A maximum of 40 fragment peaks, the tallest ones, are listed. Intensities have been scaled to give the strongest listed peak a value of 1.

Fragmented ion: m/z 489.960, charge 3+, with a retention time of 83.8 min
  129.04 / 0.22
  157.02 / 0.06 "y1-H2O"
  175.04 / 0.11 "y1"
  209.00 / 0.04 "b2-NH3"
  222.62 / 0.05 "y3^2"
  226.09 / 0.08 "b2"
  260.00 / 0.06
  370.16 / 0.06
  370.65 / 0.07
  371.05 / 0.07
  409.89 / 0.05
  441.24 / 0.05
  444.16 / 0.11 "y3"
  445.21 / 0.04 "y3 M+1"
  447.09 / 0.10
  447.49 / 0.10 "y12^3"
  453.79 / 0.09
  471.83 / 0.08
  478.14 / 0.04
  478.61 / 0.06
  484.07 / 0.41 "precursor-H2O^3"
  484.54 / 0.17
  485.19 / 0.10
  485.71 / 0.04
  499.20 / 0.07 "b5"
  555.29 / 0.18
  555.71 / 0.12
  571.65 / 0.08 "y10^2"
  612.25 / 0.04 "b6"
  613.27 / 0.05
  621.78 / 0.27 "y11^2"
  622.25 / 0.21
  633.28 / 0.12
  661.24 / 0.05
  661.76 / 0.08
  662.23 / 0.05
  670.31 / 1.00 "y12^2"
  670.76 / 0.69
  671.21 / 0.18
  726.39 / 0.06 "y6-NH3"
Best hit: KPTGDILAIDRIR 0.99
Modified residues: none
Calculated mass: 1466.8569 Da
Share of listed intensity explained: 46%
Bonds covered: 7 of 12
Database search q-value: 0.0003
Protein match: Fructose-bisphosphate aldolase, plasmid (cbbAP, Q59101)
Protein positions: 206-218
Measured neutral mass: 1466.858 Da

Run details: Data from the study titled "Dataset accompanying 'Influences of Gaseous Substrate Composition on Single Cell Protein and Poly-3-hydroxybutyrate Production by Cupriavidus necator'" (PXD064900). The sample was taken from Cupriavidus necator H16. The sample: strain: H16 (ATCC 17699); material: cell pellet; medium: defined minimal medium DSM 55 modified. Enzymatic digestion was performed using trypsin. Mass spectrometer: Orbitrap Fusion Lumos. Expect fragment mass errors of up to 0.5 m/z.